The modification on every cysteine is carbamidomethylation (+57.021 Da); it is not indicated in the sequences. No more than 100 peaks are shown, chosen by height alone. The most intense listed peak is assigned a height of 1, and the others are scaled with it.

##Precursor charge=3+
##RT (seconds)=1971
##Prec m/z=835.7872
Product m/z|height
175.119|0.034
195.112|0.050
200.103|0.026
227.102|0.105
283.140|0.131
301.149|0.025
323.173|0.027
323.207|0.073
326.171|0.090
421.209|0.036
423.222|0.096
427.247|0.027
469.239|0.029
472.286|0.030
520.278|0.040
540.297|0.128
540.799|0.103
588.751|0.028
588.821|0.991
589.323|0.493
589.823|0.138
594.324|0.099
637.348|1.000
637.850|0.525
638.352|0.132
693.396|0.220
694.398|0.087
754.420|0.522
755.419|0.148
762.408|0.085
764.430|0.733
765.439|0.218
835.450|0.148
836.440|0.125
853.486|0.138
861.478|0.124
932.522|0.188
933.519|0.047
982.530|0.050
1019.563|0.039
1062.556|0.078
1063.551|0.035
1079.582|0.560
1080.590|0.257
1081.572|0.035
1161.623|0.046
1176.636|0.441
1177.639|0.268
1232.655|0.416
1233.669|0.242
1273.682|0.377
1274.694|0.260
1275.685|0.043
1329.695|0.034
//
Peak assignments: y1 +R (175.119); y4 +PSI (472.286); y7 +PAN (754.420); y8 +V (853.486); y8(2+) (427.247); y9 +E (982.530); y10 +P (1079.582); y10(2+) (540.297); y11 +P (1176.636); y11(2+) (588.821); y12 +P (1273.682); y12(2+) (637.348); b3 +ATQ (301.149); b5 +PA (469.239); b11 (1062.556); b12 +V (1161.623); b13 +A (1232.655); b16(2+) +PPP (762.408); b3-18 (283.140); PP internal (195.112); PE internal (227.102); PPK internal (323.207); PEV internal (326.171); PPPE internal (421.209); PPEV internal (423.222); PPPEV internal (520.278); PPKAEA internal (594.324); y10(2+) iso1 (540.799); y11(2+) iso1 (589.323); y11(2+) iso2 (589.823); y12(2+) iso1 (637.850); y12(2+) iso2 (638.352); y7 iso1 (755.419); b11 iso1 (1063.551); y10 iso1 (1080.590); y11 iso1 (1177.639); b13 iso1 (1233.669); y12 iso1 (1274.694)
Best candidate: ATQPAPPKAEAVAPPPEVPANPSIR 99%
PTMs: none; Calculated monoisotopic mass: 2504.3387 Da; Matched intensity: 80%; Cleavages seen: 12 of 24; Taxon: Caulobacter vibrioides; Order taken from the database: A1-Q3, P4-A5, P6-A11, P19-N21, P22-I24

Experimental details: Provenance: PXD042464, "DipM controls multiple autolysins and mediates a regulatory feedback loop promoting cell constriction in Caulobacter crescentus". The sample analysed here came from Caulobacter vibrioides. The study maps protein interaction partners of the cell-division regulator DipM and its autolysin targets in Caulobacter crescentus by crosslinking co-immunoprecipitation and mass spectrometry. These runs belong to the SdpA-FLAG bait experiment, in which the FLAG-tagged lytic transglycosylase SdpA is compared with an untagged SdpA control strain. Protein digestion was performed with trypsin. Precursors were fragmented using HCD; instrument: Q Exactive Plus.